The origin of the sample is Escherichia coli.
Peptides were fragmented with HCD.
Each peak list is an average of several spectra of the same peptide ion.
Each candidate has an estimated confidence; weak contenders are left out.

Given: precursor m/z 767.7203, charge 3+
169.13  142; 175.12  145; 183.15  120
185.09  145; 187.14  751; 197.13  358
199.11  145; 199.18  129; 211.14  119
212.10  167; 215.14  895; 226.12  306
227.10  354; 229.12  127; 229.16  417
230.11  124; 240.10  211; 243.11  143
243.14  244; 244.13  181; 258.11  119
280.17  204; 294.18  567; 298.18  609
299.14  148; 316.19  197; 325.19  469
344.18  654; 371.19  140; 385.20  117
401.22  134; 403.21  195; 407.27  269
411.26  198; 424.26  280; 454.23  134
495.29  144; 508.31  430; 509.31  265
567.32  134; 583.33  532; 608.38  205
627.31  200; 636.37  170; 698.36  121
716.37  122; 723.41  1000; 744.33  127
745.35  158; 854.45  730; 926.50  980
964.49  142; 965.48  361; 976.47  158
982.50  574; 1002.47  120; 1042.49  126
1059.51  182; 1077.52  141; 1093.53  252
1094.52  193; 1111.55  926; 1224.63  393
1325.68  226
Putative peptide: ITTLSSMNQTLEQMSQTLFK - 99%
PTMs: none
Calculated mass: 2300.1392 Da
Intensity explained: 64%
Bond coverage: 12 of 19
Order not shown by the fragments: I1-T2, L4-Q9, F19-K20
Assignments:
mz,ion
294.18,y2 +FK
407.27,y3 +L
508.31,y4 +T
636.37,y5 +Q
723.41,y6 +S
854.45,y7 +M
982.50,y8 +Q
1111.55,y9 +E
1224.63,y10 +L
1325.68,y11 +T
215.14,b2 +IT
316.19,b3 +T
976.47,b9
1077.52,b10 +T
964.49,y8-H2O
965.48,y8-NH3
1093.53,y9-H2O
197.13,b2-H2O
298.18,b3-H2O
411.26,b4-H2O
1059.51,b10-H2O
187.14,a2
212.10,int. QT-H2O
230.11,int. QT
240.10,int. EQ-H2O
243.11,int. NQ
243.14,int. LE
258.11,int. EQ
344.18,int. TLE
371.19,int. LEQ
403.21,int. TTLS
509.31,y4 M+1
1094.52,y9-H2O M+1